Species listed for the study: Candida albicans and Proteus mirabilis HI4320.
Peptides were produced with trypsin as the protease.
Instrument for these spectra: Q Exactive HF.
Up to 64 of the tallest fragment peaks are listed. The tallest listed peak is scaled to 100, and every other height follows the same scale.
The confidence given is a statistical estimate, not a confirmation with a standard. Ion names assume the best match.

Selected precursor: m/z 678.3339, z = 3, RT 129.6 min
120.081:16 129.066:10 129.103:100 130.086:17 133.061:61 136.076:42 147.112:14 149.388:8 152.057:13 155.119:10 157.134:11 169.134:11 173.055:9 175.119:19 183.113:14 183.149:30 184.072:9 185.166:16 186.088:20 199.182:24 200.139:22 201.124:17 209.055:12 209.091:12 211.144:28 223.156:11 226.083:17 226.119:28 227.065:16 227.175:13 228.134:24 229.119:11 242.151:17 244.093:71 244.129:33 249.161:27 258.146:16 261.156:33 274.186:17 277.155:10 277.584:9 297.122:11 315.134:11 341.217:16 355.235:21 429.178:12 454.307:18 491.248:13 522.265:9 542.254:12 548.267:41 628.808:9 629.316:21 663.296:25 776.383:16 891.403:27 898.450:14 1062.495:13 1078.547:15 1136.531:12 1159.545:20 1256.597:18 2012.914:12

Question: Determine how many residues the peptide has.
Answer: It has 18 residues.

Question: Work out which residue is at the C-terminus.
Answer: Lysine, K.

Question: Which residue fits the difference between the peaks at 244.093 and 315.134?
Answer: The observed gap, 71.041, agrees with the residue mass of alanine (A), 71.037.

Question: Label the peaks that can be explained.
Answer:
ion	m/z
y1	147.112
y2	261.156
y4	491.248
y5	548.267
y6	663.296
y7	776.383
y8	891.403
b2	244.093
b3	315.134
b4	429.178
b5	542.254
b8	898.450
b11²⁺	629.316
y1-H2O	129.103
y1-NH3	130.086
y2-NH3	244.129
b2-H2O	226.083
b2-NH3	227.065
b3-H2O	297.122

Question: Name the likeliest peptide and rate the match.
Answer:
- DQANIDKIMIDLDGTENK (confidence 99%)
Probable co-eluting peptide: ILQVLPLPPGDDEELKEK/3 at m/z 678.38, with b2 227.175, b3 355.235, b4 454.307, y9 1062.495, y10 1159.545, y11 1256.597